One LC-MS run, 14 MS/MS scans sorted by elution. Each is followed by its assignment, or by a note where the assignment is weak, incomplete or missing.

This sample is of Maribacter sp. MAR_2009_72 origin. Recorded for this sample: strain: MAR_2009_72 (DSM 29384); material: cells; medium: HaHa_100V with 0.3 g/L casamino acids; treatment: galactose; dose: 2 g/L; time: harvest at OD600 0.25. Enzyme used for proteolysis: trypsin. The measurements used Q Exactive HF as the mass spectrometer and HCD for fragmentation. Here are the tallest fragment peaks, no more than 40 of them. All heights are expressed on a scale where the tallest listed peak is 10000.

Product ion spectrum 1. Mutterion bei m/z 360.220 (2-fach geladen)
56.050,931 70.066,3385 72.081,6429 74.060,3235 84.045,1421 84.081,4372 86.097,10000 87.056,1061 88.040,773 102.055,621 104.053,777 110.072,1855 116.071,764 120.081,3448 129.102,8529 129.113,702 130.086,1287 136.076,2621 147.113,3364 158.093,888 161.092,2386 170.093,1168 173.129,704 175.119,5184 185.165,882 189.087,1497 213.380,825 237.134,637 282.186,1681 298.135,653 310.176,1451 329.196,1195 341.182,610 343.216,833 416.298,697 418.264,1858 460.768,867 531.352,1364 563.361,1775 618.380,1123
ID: TSISAIK [85%]
Share of listed intensity explained: 47%
Explained peaks:
56.050,931(unknown) 70.066,3385(unknown) 72.081,6429(unknown) 74.060,3235(a(1)) 84.045,1421(unknown) 84.081,4372(imm. K-17) 86.097,10000(imm. L/I) 87.056,1061(unknown) 88.040,773(unknown) 102.055,621(unknown) 104.053,777(unknown) 110.072,1855(unknown) 116.071,764(unknown) 120.081,3448(unknown) 129.102,8529(y(1)-18) 129.113,702(unknown) 130.086,1287(y(1)-17) 136.076,2621(unknown) 147.113,3364(y(1)) 158.093,888(unknown) 161.092,2386(a(2)) 170.093,1168(unknown) 173.129,704(unknown) 175.119,5184(unknown) 185.165,882(unknown) 189.087,1497(b(2)) 213.380,825(unknown) 237.134,637(unknown) 282.186,1681(unknown) 298.135,653(unknown) 310.176,1451(unknown) 329.196,1195(unknown) 341.182,610(unknown) 343.216,833(unknown) 416.298,697(unknown) 418.264,1858(y(4)) 460.768,867(unknown) 531.352,1364(y(5)) 563.361,1775(unknown) 618.380,1123(y(6))

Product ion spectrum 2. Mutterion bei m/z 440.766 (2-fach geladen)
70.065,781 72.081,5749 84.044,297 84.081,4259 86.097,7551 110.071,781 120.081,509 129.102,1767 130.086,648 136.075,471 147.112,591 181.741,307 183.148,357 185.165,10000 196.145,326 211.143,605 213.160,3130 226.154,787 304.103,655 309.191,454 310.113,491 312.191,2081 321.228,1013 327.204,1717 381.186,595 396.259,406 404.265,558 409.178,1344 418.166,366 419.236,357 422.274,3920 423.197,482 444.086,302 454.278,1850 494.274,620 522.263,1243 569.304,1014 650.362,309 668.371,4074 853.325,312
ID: VIVDGHLK [80%]
Explained peaks:
70.065,781(unknown) 72.081,5749(imm. V) 84.044,297(unknown) 84.081,4259(imm. K-17) 86.097,7551(imm. L/I) 110.071,781(imm. H) 120.081,509(unknown) 129.102,1767(y(1)-18) 130.086,648(y(1)-17) 136.075,471(unknown) 147.112,591(y(1)) 181.741,307(unknown) 183.148,357(unknown) 185.165,10000(a(2)) 196.145,326(unknown) 211.143,605(unknown) 213.160,3130(b(2)) 226.154,787(unknown) 304.103,655(unknown) 309.191,454(unknown) 310.113,491(internal DGH) 312.191,2081(unknown) 321.228,1013(unknown) 327.204,1717(unknown) 381.186,595(unknown) 396.259,406(unknown) 404.265,558(unknown) 409.178,1344(unknown) 418.166,366(unknown) 419.236,357(unknown) 422.274,3920(unknown) 423.197,482(internal DGHL) 444.086,302(unknown) 454.278,1850(y(4)) 494.274,620(unknown) 522.263,1243(unknown) 569.304,1014(y(5)) 650.362,309(y(6)-18) 668.371,4074(y(6)) 853.325,312(unknown)

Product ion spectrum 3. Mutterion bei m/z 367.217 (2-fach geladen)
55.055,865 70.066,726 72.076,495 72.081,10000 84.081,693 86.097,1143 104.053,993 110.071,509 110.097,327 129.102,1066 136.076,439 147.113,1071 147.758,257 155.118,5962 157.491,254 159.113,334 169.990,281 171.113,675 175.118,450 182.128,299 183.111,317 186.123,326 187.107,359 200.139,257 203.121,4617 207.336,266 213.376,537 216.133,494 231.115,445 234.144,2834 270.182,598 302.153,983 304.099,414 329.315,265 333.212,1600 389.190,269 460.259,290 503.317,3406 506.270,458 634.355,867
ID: VMGIVSK [80%]
Explained peaks:
55.055,865(unknown) 70.066,726(unknown) 72.076,495(unknown) 72.081,10000(imm. V) 84.081,693(imm. K-17) 86.097,1143(imm. L/I) 104.053,993(imm. M) 110.071,509(unknown) 110.097,327(unknown) 129.102,1066(y(1)-18) 136.076,439(unknown) 147.113,1071(y(1)) 147.758,257(unknown) 155.118,5962(unknown) 157.491,254(unknown) 159.113,334(internal VS-28) 169.990,281(unknown) 171.113,675(internal GI) 175.118,450(unknown) 182.128,299(unknown) 183.111,317(unknown) 186.123,326(unknown) 187.107,359(internal VS) 200.139,257(unknown) 203.121,4617(a(2)) 207.336,266(unknown) 213.376,537(unknown) 216.133,494(y(2)-18) 231.115,445(b(2)) 234.144,2834(y(2)) 270.182,598(internal GIV) 302.153,983(internal MGI) 304.099,414(unknown) 329.315,265(unknown) 333.212,1600(y(3)) 389.190,269(unknown) 460.259,290(unknown) 503.317,3406(y(5)) 506.270,458(unknown) 634.355,867(y(6))

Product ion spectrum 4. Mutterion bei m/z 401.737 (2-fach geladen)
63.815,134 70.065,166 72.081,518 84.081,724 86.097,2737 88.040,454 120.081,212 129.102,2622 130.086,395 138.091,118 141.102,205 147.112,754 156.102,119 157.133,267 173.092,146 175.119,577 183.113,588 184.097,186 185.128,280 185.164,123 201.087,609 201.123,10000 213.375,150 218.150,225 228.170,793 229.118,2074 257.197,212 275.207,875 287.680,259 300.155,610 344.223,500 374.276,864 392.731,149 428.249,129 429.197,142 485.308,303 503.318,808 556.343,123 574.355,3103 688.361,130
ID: DLADIKK [50%]; or DLAEKVK [20%]
Explained peaks for the leading candidate:
63.815,134(unknown) 70.065,166(unknown) 72.081,518(unknown) 84.081,724(imm. K-17) 86.097,2737(imm. L/I) 88.040,454(a(1)) 120.081,212(unknown) 129.102,2622(y(1)-18) 130.086,395(y(1)-17) 138.091,118(unknown) 141.102,205(unknown) 147.112,754(y(1)) 156.102,119(unknown) 157.133,267(internal LA-28) 173.092,146(unknown) 175.119,577(unknown) 183.113,588(unknown) 184.097,186(unknown) 185.128,280(internal LA) 185.164,123(unknown) 201.087,609(unknown) 201.123,10000(a(2)) 213.375,150(unknown) 218.150,225(unknown) 228.170,793(unknown) 229.118,2074(b(2)) 257.197,212(y(2)-18) 275.207,875(y(2)) 287.680,259(y(5)^2) 300.155,610(b(3)) 344.223,500(y(6)^2) 374.276,864(unknown) 392.731,149(prec-18^2) 428.249,129(internal ADIK) 429.197,142(unknown) 485.308,303(y(4)-18) 503.318,808(y(4)) 556.343,123(y(5)-18) 574.355,3103(y(5)) 688.361,130(unknown)

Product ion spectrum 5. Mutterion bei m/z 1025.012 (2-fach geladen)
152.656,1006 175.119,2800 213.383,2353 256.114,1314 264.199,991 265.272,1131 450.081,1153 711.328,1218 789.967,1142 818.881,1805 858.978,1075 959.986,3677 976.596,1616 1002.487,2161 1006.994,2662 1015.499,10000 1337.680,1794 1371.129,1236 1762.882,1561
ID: none found

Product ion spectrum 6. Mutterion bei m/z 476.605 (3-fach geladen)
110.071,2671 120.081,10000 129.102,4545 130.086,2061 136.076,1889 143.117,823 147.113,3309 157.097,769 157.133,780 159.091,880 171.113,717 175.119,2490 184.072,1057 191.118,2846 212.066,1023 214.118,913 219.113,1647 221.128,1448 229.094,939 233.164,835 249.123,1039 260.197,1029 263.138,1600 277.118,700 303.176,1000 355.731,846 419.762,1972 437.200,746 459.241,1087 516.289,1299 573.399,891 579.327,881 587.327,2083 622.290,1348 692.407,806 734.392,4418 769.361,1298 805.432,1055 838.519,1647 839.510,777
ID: unassigned

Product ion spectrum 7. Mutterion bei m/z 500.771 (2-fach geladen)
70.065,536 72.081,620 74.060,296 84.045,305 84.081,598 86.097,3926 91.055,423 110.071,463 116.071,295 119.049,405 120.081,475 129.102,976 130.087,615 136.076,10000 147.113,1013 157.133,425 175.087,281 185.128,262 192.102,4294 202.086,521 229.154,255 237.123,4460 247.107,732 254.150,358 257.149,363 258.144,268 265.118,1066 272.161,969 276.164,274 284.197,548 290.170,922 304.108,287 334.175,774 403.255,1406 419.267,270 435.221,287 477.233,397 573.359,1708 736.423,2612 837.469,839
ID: YTSIELFK [45%]
Explained peaks:
70.065,536(unknown) 72.081,620(unknown) 74.060,296(imm. T) 84.045,305(imm. E-18) 84.081,598(imm. K-17) 86.097,3926(imm. L/I) 91.055,423(unknown) 110.071,463(unknown) 116.071,295(unknown) 119.049,405(unknown) 120.081,475(imm. F) 129.102,976(y(1)-18) 130.087,615(y(1)-17) 136.076,10000(imm. Y) 147.113,1013(y(1)) 157.133,425(unknown) 175.087,281(unknown) 185.128,262(unknown) 192.102,4294(unknown) 202.086,521(unknown) 229.154,255(unknown) 237.123,4460(a(2)) 247.107,732(b(2)-18) 254.150,358(unknown) 257.149,363(unknown) 258.144,268(unknown) 265.118,1066(b(2)) 272.161,969(unknown) 276.164,274(unknown) 284.197,548(unknown) 290.170,922(unknown) 304.108,287(unknown) 334.175,774(unknown) 403.255,1406(unknown) 419.267,270(unknown) 435.221,287(unknown) 477.233,397(unknown) 573.359,1708(unknown) 736.423,2612(y(6)) 837.469,839(y(7))

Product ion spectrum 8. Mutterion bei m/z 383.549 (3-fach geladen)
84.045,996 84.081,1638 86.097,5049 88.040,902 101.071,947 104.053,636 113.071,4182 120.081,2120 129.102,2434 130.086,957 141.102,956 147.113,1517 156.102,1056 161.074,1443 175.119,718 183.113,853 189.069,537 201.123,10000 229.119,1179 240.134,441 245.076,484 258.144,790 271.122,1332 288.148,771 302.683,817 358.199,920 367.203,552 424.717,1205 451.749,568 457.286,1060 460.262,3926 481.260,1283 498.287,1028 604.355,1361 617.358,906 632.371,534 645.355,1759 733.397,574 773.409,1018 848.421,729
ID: no reliable match

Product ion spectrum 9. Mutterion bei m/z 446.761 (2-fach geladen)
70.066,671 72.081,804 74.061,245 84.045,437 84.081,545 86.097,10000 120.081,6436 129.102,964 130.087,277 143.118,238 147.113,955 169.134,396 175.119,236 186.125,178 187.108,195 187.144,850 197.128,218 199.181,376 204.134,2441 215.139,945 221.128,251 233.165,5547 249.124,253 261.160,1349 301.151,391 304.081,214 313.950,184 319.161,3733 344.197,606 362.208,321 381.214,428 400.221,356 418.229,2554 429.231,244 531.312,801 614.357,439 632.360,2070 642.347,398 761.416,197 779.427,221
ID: LFTAALEK [75%]
Explained peaks:
70.066,671(unknown) 72.081,804(unknown) 74.061,245(imm. T) 84.045,437(imm. E-18) 84.081,545(imm. K-17) 86.097,10000(imm. L/I) 120.081,6436(imm. F) 129.102,964(y(1)-18) 130.087,277(y(1)-17) 143.118,238(unknown) 147.113,955(y(1)) 169.134,396(unknown) 175.119,236(unknown) 186.125,178(unknown) 187.108,195(unknown) 187.144,850(unknown) 197.128,218(unknown) 199.181,376(unknown) 204.134,2441(unknown) 215.139,945(unknown) 221.128,251(internal FT-28) 233.165,5547(a(2)) 249.124,253(internal FT) 261.160,1349(b(2)) 301.151,391(unknown) 304.081,214(unknown) 313.950,184(unknown) 319.161,3733(unknown) 344.197,606(b(3)-18) 362.208,321(b(3)) 381.214,428(y(7)-18^2) 400.221,356(unknown) 418.229,2554(unknown) 429.231,244(unknown) 531.312,801(y(5)) 614.357,439(y(6)-18) 632.360,2070(y(6)) 642.347,398(unknown) 761.416,197(y(7)-18) 779.427,221(y(7))

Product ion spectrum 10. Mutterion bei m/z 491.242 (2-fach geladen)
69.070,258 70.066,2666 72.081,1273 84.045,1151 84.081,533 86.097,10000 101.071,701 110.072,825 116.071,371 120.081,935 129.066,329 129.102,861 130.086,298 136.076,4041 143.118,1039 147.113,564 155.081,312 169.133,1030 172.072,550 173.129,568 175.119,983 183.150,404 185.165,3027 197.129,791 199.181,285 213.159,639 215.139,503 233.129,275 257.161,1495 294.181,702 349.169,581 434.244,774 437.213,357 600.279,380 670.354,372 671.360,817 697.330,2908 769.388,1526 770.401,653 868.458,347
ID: GGGIPYFDR [80%]
Explained peaks:
69.070,258(unknown) 70.066,2666(imm. P) 72.081,1273(unknown) 84.045,1151(unknown) 84.081,533(unknown) 86.097,10000(imm. L/I) 101.071,701(unknown) 110.072,825(unknown) 116.071,371(unknown) 120.081,935(imm. F) 129.066,329(unknown) 129.102,861(unknown) 130.086,298(unknown) 136.076,4041(imm. Y) 143.118,1039(unknown) 147.113,564(unknown) 155.081,312(unknown) 169.133,1030(unknown) 172.072,550(b(3)) 173.129,568(unknown) 175.119,983(y(1)) 183.150,404(unknown) 185.165,3027(unknown) 197.129,791(unknown) 199.181,285(unknown) 213.159,639(unknown) 215.139,503(unknown) 233.129,275(unknown) 257.161,1495(unknown) 294.181,702(unknown) 349.169,581(y(5)^2) 434.244,774(unknown) 437.213,357(y(3)) 600.279,380(y(4)) 670.354,372(unknown) 671.360,817(unknown) 697.330,2908(y(5)) 769.388,1526(unknown) 770.401,653(unknown) 868.458,347(unknown)

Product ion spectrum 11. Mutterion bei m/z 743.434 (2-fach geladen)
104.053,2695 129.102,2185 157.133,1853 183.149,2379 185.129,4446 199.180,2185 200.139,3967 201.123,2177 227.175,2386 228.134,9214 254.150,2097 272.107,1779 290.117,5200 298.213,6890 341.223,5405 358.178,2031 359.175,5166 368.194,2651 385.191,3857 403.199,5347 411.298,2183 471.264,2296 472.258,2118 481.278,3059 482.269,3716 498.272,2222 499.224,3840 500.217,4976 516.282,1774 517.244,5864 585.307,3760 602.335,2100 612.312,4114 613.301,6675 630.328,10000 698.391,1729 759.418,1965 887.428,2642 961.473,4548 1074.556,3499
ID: IFGGQAAVAGNIIVR [60%]; or ALILLSDGTIFHGK at M+1 [15%]
Explained peaks for the leading candidate: no ion series assigned

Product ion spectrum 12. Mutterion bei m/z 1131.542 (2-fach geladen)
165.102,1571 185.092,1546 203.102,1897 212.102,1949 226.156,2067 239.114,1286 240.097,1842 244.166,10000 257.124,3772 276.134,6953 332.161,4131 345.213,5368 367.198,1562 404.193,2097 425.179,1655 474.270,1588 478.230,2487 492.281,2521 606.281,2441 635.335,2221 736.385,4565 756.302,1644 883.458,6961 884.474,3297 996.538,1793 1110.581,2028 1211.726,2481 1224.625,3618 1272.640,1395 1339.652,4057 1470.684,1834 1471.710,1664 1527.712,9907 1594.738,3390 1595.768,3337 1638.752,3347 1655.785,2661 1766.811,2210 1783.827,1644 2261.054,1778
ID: no peptide assigned

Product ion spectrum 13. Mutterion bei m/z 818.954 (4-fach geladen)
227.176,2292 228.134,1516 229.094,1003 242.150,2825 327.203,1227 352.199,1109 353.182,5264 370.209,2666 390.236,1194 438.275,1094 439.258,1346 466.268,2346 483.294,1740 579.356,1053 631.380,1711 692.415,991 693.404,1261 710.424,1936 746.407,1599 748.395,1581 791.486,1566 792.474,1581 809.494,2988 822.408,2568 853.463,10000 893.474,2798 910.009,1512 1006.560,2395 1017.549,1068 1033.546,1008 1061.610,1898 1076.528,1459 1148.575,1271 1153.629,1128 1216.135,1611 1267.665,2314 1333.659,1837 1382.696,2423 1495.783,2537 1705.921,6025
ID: no confident match

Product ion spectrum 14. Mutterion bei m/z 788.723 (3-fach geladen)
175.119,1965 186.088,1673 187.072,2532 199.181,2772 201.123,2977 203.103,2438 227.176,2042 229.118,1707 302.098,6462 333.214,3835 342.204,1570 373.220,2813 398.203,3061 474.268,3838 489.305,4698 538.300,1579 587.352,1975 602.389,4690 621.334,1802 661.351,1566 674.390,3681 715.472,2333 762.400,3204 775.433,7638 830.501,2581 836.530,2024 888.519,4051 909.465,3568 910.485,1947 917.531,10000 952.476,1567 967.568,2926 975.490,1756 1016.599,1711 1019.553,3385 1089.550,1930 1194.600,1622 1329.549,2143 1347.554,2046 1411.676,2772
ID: unknown